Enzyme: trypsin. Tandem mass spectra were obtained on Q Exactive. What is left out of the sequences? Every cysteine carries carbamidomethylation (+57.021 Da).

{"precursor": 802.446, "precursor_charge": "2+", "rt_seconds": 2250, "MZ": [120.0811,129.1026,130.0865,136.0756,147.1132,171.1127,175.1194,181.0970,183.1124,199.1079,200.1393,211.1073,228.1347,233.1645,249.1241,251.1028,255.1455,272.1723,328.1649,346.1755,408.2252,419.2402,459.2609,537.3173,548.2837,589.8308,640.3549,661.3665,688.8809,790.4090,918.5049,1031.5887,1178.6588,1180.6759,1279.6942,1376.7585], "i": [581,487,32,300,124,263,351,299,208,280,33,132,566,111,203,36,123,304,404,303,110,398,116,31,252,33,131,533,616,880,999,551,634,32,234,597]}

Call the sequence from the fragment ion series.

Precursor: m/z 802.446; charge: 2+; neutral mass: 1602.877 Da.

y ladder as read from the C-terminus, with water plus a proton (19.018) as the base:
y1 175.1194: +156.1016 = R
y2 272.1723: +97.0529 = P
y3 419.2402: +147.0679 = F
y4 548.2837: +129.0435 = E
y5 661.3665: +113.0828 = L/I
y6 790.4090: +129.0425 = E
y7 918.5049: +128.0959 = K
y8 1031.5887: +113.0838 = L/I
y9 1178.6588: +147.0701 = F
y10 1279.6942: +101.0354 = T
y11 1376.7585: +97.0643 = P
From the last y ion to the whole peptide (MH+): 227.13 = perhaps A + R, or L/I + N, or Q + V (order unknown)

Partial sequence: [227.13]PTFLKELEFPR. L = Leu or Ile.

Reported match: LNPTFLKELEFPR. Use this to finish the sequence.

LN accounts for the 227.13 gap (calc. 227.127).
Calculated mass 1602.877 Da; observed 1602.877 Da.

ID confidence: high
Peak labels: imm(F) = 120.0811 | internal-PT-CO = 171.1127 | y1 = 175.1194 | internal-PT-H2O = 181.0970 | internal-PT = 199.1079 | a2 = 200.1393 | b2-NH3 = 211.1073 | b2 = 228.1347 | internal-TF = 249.1241 | y2-NH3 = 255.1455 | y2 = 272.1723 | internal-PTF-H2O = 328.1649 | internal-PTF = 346.1755 | b4-H2O = 408.2252 | y3 = 419.2402 | internal-PTFL = 459.2609 | y4 = 548.2837 | y9²⁺ = 589.8308 | y10²⁺ = 640.3549 | y5 = 661.3665 | y11²⁺ = 688.8809 | y6 = 790.4090 | y7 = 918.5049 | y8 = 1031.5887 | y9 = 1178.6588 | y10 = 1279.6942 | y11 = 1376.7585